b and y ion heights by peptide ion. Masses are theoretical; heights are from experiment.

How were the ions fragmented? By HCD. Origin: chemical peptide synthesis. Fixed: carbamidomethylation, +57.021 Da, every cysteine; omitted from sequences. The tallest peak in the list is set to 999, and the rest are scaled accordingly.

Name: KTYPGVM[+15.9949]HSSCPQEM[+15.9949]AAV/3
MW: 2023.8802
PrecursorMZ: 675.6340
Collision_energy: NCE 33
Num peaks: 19
118.086 250 y1+
189.123 350 y2+
230.150 50 b2+
260.160 40 y3+
393.213 130 b3+
407.196 20 y4+
465.729 40 b8++
509.245 50 b9++
552.761 70 b10++
632.776 999 b11++
646.356 40 b6+
681.302 80 b12++
745.332 529 b13++
793.391 30 b7+
809.853 579 b14++
883.371 170 b15++
918.889 60 b16++
1104.514 20 b10+
1264.545 50 b11+

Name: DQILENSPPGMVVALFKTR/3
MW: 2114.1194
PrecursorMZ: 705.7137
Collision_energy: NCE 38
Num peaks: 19
175.119 130 y1+
244.093 999 b2+
276.167 50 y2+
357.177 250 b3+
404.262 40 y3+
470.261 20 b4+
551.330 90 y4+
561.329 20 y10++
609.855 190 y11++
658.381 799 y12++
664.414 80 y5+
701.897 20 y13++
735.451 180 y6+
834.520 190 y7+
933.588 130 y8+
1064.629 30 y9+
1121.650 100 y10+
1218.703 290 y11+
1315.755 80 y12+

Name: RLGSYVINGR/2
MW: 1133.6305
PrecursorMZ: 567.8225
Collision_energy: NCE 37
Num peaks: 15
175.119 703 y1+
232.140 148 y2+
346.183 148 y3+
414.246 111 b4+
459.267 185 y4+
558.336 185 y5+
577.309 666 b5+
676.378 999 b6+
721.399 185 y6+
789.462 481 b7+
808.431 148 y7+
865.453 962 y8+
903.505 259 b8+
960.526 222 b9+
978.537 925 y9+